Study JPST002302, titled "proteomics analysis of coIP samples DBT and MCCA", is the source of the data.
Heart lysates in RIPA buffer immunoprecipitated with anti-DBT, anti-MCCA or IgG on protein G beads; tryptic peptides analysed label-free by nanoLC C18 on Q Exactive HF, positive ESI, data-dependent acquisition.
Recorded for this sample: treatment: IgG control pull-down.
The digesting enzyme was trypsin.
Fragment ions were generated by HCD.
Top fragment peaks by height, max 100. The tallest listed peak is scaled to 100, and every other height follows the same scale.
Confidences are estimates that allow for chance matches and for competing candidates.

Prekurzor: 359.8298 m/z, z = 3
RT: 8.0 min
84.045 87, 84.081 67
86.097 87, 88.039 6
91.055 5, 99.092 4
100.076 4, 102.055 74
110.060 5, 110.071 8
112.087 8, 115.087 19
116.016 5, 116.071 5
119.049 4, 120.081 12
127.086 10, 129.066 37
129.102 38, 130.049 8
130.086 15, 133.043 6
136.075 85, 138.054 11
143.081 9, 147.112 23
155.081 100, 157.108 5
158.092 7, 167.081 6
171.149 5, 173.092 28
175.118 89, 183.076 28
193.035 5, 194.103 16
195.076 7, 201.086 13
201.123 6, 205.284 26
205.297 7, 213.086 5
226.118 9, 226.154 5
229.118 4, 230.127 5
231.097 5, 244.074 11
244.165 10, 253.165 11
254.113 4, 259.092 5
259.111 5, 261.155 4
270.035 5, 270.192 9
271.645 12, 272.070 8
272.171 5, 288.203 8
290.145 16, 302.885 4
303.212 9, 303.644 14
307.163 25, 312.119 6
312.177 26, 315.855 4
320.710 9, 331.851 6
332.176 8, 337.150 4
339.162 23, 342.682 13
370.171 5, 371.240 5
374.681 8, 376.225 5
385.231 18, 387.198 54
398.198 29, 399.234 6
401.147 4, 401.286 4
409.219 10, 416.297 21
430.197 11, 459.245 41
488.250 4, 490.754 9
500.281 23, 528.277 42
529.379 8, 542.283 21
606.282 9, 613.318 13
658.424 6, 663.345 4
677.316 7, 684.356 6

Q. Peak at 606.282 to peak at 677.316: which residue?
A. The difference is 71.034, which corresponds to alanine (A), residue mass 71.037.

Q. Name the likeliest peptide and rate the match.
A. EAEAAM[+15.9949]FHR, probability 99%

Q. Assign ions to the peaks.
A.
* 175.118 = y1
* 312.177 = y2
* 459.245 = y3
* 230.127 = y3++
* 606.282 = y4
* 303.644 = y4++
* 677.316 = y5
* 339.162 = y5++
* 374.681 = y6++
* 201.086 = b2
* 157.108 = y1-H2O
* 158.092 = y1-NH3
* 542.283 = y4-CH4SO
* 271.645 = y4-CH4SO++
* 613.318 = y5-CH4SO
* 307.163 = y5-CH4SO++
* 684.356 = y6-CH4SO
* 342.682 = y6-CH4SO++
* 430.197 = y7-H2O++
* 183.076 = b2-H2O
* 312.119 = b3-H2O
* 102.055 = a1
* 173.092 = a2
* 84.045 = imm(E-H2O)
* 110.071 = imm(H)
* 112.087 = imm(R-NH3)
* 120.081 = imm(F)

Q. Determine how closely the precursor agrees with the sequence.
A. Taking 359.8309 as the calculated m/z, the error equals -3.1 ppm.

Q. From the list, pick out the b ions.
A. b2.

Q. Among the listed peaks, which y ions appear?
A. y1, y2, y3, y4, y5 and y6.